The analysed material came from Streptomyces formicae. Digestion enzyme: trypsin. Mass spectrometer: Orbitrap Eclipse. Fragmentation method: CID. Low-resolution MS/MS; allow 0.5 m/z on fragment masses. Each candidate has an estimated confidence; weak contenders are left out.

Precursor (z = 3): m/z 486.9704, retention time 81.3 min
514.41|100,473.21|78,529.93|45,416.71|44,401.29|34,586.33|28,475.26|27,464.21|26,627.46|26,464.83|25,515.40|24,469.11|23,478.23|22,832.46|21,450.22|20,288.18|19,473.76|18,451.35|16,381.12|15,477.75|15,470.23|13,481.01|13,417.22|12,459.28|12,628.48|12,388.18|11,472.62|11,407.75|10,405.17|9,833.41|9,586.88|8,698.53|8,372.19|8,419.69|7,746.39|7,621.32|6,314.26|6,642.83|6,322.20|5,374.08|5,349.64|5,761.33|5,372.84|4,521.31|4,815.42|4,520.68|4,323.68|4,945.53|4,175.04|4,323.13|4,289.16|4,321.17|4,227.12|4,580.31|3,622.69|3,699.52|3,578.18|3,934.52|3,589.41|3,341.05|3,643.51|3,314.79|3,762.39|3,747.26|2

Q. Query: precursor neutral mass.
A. Mass (neutral) 1457.889 Da, computed as (m/z − 1.00728) × 3.

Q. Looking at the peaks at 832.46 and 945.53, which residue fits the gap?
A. The two peaks differ by 113.07; this matches leucine or isoleucine (L/I), residue mass 113.08.

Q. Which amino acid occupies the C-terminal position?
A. Arginine, written R.

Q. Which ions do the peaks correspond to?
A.
m/z 175.04: y1
m/z 288.18: y2
m/z 401.29: y3
m/z 514.41: y4
m/z 627.46: y5
m/z 314.26: y5²⁺
m/z 698.53: y6
m/z 475.26: b2
m/z 589.41: b3
m/z 761.33: b5
m/z 381.12: b5²⁺
m/z 832.46: b6
m/z 416.71: b6²⁺
m/z 945.53: b7
m/z 473.21: b7²⁺
m/z 529.93: b8²⁺
m/z 586.33: b9²⁺
m/z 372.19: b5-H2O²⁺
m/z 815.42: b6-NH3
m/z 407.75: y7²⁺ or b6-H2O²⁺
m/z 481.01: parent-H2O³⁺
m/z 515.40: y4 M+1
m/z 628.48: y5 M+1
m/z 699.52: y6 M+1
m/z 762.39: b5 M+1
m/z 833.41: b6 M+1

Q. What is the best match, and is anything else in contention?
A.
* (tmtpro)-VANGDAIILLR	high, 99%

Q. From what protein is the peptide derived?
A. tRNA (guanine-N(7)-)-methyltransferase (trmB, A0A291QBJ3), residues 144 to 154.